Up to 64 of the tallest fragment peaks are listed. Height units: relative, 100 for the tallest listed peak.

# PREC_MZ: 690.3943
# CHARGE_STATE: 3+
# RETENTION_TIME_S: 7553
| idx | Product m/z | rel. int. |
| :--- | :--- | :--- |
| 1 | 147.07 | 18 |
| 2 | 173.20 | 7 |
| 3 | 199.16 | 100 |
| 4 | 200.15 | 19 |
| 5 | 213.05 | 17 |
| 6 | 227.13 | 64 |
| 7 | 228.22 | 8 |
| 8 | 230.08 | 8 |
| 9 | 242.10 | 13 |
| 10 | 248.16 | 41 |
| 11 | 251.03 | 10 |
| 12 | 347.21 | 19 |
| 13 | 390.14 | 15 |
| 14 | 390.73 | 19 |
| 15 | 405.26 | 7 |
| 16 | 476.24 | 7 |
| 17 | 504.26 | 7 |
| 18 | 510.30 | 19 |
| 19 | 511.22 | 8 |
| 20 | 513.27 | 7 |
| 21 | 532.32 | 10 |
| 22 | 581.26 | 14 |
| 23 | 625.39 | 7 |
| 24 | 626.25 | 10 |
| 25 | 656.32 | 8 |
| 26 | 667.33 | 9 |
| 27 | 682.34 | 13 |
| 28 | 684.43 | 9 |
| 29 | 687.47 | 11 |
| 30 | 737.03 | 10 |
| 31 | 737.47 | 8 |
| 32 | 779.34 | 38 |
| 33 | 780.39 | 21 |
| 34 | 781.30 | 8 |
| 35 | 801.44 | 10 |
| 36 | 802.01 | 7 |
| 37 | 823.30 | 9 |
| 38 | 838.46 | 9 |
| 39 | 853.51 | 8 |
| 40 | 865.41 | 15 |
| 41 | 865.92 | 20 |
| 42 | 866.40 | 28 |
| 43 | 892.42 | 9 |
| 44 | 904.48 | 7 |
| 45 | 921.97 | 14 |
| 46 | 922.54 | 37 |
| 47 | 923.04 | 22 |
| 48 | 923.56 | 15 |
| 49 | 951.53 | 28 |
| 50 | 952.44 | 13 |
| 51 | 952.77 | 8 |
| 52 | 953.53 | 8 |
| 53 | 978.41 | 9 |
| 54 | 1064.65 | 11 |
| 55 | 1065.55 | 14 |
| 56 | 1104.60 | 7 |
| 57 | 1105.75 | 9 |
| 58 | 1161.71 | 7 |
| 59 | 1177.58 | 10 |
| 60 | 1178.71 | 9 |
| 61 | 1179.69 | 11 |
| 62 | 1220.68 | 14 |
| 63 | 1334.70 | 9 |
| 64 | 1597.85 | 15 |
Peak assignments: {"147.07": "y1 +K", "248.16": "y2 +T", "347.21": "y3 +V", "510.30": "y4 +Y", "625.39": "y5 +N[Deamidated]", "682.34": "y6 +G", "779.34": "y7 +P", "390.14": "y7^2", "892.42": "y8 +L", "504.26": "y9^2 +D", "1104.60": "y10 +P", "687.47": "y12^2 +RL", "737.03": "y13^2 +V", "801.44": "y14^2 +E", "865.92": "y15^2 +Q", "921.97": "y16^2 +L", "978.41": "y17^2 +L", "227.13": "b2 +LL", "532.32": "b9^2", "1177.58": "b10 +D", "230.08": "y2-H2O", "199.16": "a2", "684.43": "precursor-H2O^3", "511.22": "y4 isotope", "1178.71": "b10 isotope"}
Proposed sequence: LLLQEVRLPDLPGN[Deamidated]YVTK (0.98)
Molecular formula: C95H157N23O28; Theoretical neutral mass: 2068.1568 Da; Share of listed intensity explained: 50%; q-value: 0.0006; Source protein: Pregnancy zone protein (Pzp, Q61838); Position in protein: 1316-1333; Precursor neutral mass: 2068.161 Da; Residues the ladder does not order: R7-L8

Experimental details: Biological source: Mus musculus. Peptides were produced with trypsin as the protease. Fragment masses are of low resolution, good to about 0.5 m/z.